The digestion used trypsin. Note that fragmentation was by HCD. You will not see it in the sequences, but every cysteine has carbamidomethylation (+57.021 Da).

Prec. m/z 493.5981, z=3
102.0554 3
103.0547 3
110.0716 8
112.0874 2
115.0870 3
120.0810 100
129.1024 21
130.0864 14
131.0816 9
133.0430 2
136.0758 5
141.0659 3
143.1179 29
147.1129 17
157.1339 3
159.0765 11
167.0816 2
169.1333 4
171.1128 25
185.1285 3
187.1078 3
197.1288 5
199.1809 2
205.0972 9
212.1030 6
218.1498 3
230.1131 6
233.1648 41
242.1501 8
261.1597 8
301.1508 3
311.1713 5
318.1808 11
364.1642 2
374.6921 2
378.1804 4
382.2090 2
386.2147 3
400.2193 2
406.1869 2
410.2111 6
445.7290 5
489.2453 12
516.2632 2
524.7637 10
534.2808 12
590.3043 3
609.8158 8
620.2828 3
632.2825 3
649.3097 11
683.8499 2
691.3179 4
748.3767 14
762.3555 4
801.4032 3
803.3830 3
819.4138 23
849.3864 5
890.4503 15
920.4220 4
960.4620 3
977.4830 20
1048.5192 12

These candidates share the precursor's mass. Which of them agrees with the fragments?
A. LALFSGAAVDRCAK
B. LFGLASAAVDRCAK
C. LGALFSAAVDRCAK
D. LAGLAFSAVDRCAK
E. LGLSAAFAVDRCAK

Chosen: B (LFGLASAAVDRCAK). Number of matched b and y ions: 12 for A, 18 for B, 15 for C, 11 for D and 10 for E.

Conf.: secure
Assignments:
Imm-F: 120.0810
a2: 233.1648
GL-CO internal: 143.1179
GL internal: 171.1128
y7: 819.4138
y1-H2O: 129.1024
y9: 977.4830
y1: 147.1129
y8: 890.4503
y6: 748.3767
y1-NH3: 130.0864
y10: 1048.5192
y4: 534.2808
y9 2+: 489.2453
b3: 318.1808
y5: 649.3097
AS internal: 159.0765
y10 2+: 524.7637
AS-CO internal: 131.0816
FG internal: 205.0972
GLA internal: 242.1501
y12 2+: 609.8158
b2: 261.1597
ASA internal: 230.1131
ASA-H2O internal: 212.1030
y7 2+: 410.2111
y8 2+: 445.7290
y3: 378.1804
y5-NH3: 632.2825
y7-H2O: 801.4032
LA-CO internal: 157.1339
y2: 218.1498
AS-H2O internal: 141.0659
LA internal: 185.1285
ASAA internal: 301.1508
y9-NH3: 960.4620
Imm-R-NH3: 112.0874
y6 2+: 374.6921
Imm-C(cam): 133.0430